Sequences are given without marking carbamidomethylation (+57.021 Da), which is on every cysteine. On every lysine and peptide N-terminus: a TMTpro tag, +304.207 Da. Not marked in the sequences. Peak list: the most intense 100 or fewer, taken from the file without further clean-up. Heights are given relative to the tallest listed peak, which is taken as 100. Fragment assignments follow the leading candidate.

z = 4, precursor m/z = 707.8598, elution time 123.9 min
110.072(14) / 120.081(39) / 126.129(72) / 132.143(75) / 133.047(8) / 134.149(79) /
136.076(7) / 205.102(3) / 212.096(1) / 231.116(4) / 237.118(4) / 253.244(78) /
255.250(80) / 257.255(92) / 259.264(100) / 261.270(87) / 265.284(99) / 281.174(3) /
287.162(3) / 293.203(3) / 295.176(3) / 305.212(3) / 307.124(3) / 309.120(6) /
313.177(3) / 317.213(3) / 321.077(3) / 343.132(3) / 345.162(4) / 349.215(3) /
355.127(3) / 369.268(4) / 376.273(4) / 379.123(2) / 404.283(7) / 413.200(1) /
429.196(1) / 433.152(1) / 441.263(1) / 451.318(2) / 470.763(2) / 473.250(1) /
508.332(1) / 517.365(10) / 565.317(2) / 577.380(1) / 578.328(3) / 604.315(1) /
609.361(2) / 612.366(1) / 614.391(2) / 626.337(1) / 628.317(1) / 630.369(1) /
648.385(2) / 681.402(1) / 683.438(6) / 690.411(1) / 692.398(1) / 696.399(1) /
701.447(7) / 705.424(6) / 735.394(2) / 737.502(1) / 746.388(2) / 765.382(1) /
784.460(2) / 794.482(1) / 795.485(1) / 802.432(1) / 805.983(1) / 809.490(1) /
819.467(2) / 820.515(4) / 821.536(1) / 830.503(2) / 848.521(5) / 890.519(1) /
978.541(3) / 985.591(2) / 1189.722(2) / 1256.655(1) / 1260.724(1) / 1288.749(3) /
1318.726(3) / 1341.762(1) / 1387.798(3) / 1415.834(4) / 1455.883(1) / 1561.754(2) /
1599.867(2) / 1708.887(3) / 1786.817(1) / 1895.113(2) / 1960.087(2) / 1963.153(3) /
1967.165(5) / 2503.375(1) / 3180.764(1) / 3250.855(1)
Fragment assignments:
451.318 → y1 +K
508.332 → y2 +G
648.385 → y4 +T[-18.0106]G
705.424 → y5 +G
819.467 → y6 +N
1561.754 → y13
404.283 → b1 +V
517.365 → b2 +I
701.447 → b4 +PS
848.521 → b5 +F
802.432 → y6-NH3
683.438 → b4-H2O
830.503 → b5-H2O
110.072 → imm. H
120.081 → imm. F
305.212 → cleaved tag
126.129 → reporter
132.143 → reporter
134.149 → reporter
Peptide candidates:
* VIPSFMCQAGDFTNHNGT[-18.0106]GGK	very weak, 35%
* something unlisted	moderate, 65%
Precursor neutral mass: 2827.410 Da

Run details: The origin of the sample is Cricetulus griseus. Recorded for this sample: run type: fraction series; strain: CHO-K1 GS; material: cells; extract: tryptic peptides, high pH reversed-phase fraction; fraction: fraction 4. Digestion was done with trypsin. Instrument = timsTOF Pro.